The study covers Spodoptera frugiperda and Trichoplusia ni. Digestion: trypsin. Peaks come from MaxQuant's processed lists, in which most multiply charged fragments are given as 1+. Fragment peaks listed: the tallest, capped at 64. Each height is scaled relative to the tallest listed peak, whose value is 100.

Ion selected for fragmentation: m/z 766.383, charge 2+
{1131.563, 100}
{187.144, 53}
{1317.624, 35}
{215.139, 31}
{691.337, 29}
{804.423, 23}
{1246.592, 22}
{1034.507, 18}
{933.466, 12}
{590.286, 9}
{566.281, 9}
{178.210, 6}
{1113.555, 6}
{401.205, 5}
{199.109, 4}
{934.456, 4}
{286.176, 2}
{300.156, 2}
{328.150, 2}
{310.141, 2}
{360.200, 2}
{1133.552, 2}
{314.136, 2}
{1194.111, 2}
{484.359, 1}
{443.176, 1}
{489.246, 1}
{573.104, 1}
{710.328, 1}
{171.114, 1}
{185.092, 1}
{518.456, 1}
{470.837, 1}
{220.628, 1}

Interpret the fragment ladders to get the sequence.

With a charge of 2+, the precursor at m/z 766.383 amounts to 1530.751 Da as a neutral molecule.

The y ladder begins at 19.018 (water plus a proton) and is read from the C-terminus:
y 360.200: +341.182 = residues left unassigned
y 489.246: +129.046 = E
y 590.286: +101.040 = T
y 691.337: +101.051 = T
y 804.423: +113.086 = L/I
y 933.466: +129.043 = E
y 1034.507: +101.041 = T
y 1131.563: +97.056 = P
y 1246.592: +115.029 = D
y 1317.624: +71.032 = A
Spacing between the final y ion and MH+: 214.13 = maybe L/I + T; order not shown

The b-ion series, read from the N-terminus, with a start of 1.007 (one proton):
b2 215.139: +214.132 = maybe L/I + T; order not shown
b3 286.176: +71.037 = A
b4 401.205: +115.029 = D

Sequence with mass gaps: [gap 214.132]ADPTELTTE[gap 341.182]. Each L may be isoleucine.

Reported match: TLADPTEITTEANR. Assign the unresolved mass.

TL weighs 214.132, for the gap of 214.132.
ANR weighs 341.181, for the gap of 341.182.
The whole peptide comes to 1530.753 Da, against 1530.751 measured.

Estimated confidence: very high
Peak assignments: 171.114: int. PT-CO, 187.144: a_2+, 199.109: int. PT, 215.139: b_2+, 286.176: b_3+, 300.156: int. LAD, 310.141: int. PTE-H2O, 314.136: int. DPT, 328.150: int. PTE, 360.200: y_3+, 401.205: b_4+, 443.176: int. DPTE, 489.246: y_4+, 566.281: y_10++, 590.286: y_5+, 691.337: y_6+, 710.328: b_7-H2O+, 804.423: y_7+, 933.466: y_8+, 1034.507: y_9+, 1113.555: y_10-H2O+, 1131.563: y_10+, 1246.592: y_11+, 1317.624: y_12+